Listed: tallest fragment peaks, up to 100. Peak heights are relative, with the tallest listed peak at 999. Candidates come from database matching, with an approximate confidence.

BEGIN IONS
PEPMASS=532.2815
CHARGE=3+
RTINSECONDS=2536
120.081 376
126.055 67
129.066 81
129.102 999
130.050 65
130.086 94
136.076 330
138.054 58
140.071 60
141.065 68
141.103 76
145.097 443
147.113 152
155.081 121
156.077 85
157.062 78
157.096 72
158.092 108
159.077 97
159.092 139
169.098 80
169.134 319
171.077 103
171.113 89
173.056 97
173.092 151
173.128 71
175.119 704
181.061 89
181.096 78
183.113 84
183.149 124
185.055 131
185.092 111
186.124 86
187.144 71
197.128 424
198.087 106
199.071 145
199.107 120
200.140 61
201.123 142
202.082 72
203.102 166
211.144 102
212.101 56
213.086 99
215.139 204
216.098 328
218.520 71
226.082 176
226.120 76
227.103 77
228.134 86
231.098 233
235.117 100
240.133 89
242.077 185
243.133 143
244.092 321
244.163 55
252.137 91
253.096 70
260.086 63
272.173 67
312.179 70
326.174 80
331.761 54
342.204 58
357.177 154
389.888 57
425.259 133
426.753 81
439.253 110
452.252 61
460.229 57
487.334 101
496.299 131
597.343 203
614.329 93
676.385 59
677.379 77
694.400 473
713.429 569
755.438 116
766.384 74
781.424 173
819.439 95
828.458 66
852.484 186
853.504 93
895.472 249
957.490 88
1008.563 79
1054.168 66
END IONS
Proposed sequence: NEITELNSPTALHR
Certainty: 90%
Could also be: none found
PTMs: none; Formula: C67H111N21O24; Monoisotopic mass: 1593.8111 Da; Intensity explained: 25%; Bonds covered: 11 of 13; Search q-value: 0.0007; Order not fixed by the main ion series: N1-E2, T4-E5
Fragment annotation:
  175.119 y1
  694.400 y6
  216.098 a2
  244.092 b2
  895.472 y8
  597.343 y5
  226.082 b2-18
  781.424 y7
  357.177 b3
  425.259 y3
  496.299 y4
  158.092 y1-17
  1008.563 y9
  677.379 y6-17
  312.179 y2
  676.385 y6-18

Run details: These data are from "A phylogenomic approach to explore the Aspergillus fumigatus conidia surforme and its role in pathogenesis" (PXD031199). The sample: material: conidial surface peptides (trypsin shaving); medium: potato dextrose agar. Protease used: trypsin. Spectra from Q Exactive HF.